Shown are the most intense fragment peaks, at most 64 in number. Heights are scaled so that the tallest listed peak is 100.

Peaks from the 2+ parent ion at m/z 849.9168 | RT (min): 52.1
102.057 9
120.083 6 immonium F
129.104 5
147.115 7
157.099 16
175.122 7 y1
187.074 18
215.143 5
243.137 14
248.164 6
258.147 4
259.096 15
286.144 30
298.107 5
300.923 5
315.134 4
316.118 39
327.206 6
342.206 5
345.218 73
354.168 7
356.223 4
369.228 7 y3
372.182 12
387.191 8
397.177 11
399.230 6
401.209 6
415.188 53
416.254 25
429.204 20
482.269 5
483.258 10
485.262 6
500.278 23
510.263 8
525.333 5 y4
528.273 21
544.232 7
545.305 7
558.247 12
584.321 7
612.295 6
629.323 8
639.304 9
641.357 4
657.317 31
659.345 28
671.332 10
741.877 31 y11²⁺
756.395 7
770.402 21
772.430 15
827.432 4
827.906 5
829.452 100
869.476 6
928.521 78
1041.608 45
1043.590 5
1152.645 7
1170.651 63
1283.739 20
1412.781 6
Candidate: TDFFQYWGERPPR, 90%
Modified residues: none
Error: +14.1 ppm
Intensity explained: 5%
Bond coverage: 4 of 12
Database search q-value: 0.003
Observed mass: 1697.819 Da
Order taken from the database: T1-D2, F3-E9

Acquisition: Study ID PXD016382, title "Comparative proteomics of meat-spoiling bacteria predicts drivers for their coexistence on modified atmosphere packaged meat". The proteins had been digested by trypsin. Spectra were recorded on Q Exactive HF-X using HCD fragmentation.